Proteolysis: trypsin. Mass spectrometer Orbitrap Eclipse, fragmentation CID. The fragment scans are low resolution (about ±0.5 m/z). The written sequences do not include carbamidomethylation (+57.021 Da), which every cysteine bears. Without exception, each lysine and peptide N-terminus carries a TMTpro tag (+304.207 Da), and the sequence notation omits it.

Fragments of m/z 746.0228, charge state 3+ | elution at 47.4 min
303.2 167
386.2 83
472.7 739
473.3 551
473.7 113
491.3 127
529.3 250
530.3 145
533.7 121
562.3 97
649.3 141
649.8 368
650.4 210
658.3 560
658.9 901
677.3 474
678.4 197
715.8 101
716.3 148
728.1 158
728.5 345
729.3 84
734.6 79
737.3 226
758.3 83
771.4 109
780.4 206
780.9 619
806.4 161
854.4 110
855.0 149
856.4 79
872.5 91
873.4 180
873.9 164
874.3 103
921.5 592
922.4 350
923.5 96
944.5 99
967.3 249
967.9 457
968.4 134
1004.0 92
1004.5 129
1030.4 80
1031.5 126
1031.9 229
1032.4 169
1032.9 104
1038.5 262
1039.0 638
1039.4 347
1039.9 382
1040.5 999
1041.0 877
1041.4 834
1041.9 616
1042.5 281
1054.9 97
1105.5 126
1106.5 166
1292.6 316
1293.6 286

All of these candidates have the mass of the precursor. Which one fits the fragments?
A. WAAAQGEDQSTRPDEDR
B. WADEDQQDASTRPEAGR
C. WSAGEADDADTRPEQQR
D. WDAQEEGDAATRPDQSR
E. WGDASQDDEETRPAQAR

The answer is WADEDQQDASTRPEAGR, option B. b and y ions matched in the spectrum: 4 for A, 18 for B, 6 for C, 8 for D and 5 for E.

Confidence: almost certain
Peak identities:
- 303.2: y3
- 472.7: y9²⁺
- 491.3: b1
- 529.3: y5
- 562.3: b2
- 649.3: a3 or y12-H2O²⁺
- 658.3: y12²⁺
- 677.3: b3
- 678.4: b3 M+1
- 716.3: y13²⁺
- 780.4: y14²⁺
- 806.4: b4
- 854.4: b12²⁺
- 856.4: y8-NH3
- 873.9: y16²⁺
- 921.5: b5
- 922.4: b5 M+1
- 944.5: y9
- 967.9: b14²⁺
- 1031.9: b16²⁺
- 1032.4: b6-NH3
- 1292.6: b8
- 1293.6: b8 M+1